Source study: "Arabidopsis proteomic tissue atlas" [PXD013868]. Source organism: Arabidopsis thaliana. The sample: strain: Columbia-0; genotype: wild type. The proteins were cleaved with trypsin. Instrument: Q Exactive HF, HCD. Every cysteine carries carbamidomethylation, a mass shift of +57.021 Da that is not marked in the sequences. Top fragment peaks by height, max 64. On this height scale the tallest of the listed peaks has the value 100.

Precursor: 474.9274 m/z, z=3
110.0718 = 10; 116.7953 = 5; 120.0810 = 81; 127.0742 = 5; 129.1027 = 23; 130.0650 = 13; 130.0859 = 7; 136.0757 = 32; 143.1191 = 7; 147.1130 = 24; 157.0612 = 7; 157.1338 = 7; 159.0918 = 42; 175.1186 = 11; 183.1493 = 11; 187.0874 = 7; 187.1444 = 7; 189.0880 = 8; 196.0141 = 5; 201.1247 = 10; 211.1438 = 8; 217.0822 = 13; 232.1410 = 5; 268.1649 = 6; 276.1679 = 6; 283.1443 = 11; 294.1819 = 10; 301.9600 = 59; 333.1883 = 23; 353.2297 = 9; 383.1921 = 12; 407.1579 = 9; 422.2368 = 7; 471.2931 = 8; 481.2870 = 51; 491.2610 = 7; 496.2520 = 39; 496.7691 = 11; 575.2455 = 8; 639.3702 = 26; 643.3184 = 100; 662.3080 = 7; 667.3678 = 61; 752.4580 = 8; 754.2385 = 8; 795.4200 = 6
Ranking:
1. RPVQWIFYTGR 99%
Modifications: none
Chemical formula: C68H99N19O15
Precursor error: +2.5 ppm
Matched intensity: 57%
Bond coverage: 8 of 10
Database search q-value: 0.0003
Neutral mass: 1421.760 Da
Peak labels: 175.1186 y1, 232.1410 y2, 333.1883 y3, 496.2520 y4, 643.3184 y5, 353.2297 b3, 481.2870 b4, 667.3678 b5, 639.3702 a5, 120.0810 immonium F, 136.0757 immonium Y, 159.0918 immonium W